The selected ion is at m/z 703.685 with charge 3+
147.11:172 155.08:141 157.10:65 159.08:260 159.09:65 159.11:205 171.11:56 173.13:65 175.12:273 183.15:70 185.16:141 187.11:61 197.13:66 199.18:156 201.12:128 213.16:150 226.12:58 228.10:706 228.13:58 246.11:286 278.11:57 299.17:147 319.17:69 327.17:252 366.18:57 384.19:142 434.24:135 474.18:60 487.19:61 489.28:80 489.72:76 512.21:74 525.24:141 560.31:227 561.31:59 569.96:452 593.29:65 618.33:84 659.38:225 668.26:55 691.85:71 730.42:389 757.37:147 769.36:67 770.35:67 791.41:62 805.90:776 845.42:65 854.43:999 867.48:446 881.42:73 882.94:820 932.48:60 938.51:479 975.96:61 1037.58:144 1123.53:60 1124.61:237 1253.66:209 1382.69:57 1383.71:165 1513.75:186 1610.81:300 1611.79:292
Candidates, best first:
1) SASVGPPMEESVAHAVAAVGSR: 99%
Modified residues: none
Calculated mass: 2108.0321 Da
Matched intensity: 75%
Bonds covered: 18 of 21
Species: Homo sapiens
Neutral mass: 2108.033 Da
Assigned peaks: internal GP at 155.08 | internal VG at 157.10 | b_2 at 159.08 | internal SV-CO at 159.11 | internal VA at 171.11 | y_1 at 175.12 | internal SV at 187.11 | b_3-H2O at 228.10 | internal AVG at 228.13 | b_3 at 246.11 | internal AAVG at 299.17 | y_3 at 319.17 | b_4-H2O at 327.17 | b_5-H2O at 384.19 | y_9²⁺ at 434.24 | internal PMEE at 487.19 | y_5 at 489.28 | y_6 at 560.31 | y_13-H2O²⁺ at 618.33 | y_7 at 659.38 | y_14²⁺ at 691.85 | y_8 at 730.42 | y_15²⁺ at 757.37 | y_16²⁺ at 805.90 | y_17-H2O²⁺ at 845.42 | y_17²⁺ at 854.43 | y_9 at 867.48 | y_18²⁺ at 882.94 | y_19²⁺ at 932.48 | y_10 at 938.51 | y_11 at 1037.58 | y_12 at 1124.61 | y_13 at 1253.66 | y_14 at 1382.69 | y_15 at 1513.75 | y_16 at 1610.81

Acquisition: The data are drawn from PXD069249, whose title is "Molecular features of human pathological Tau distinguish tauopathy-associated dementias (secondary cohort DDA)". Material from Homo sapiens was analysed. Proteins were digested with trypsin. The spectra come from Q Exactive HF, and fragmentation was by HCD.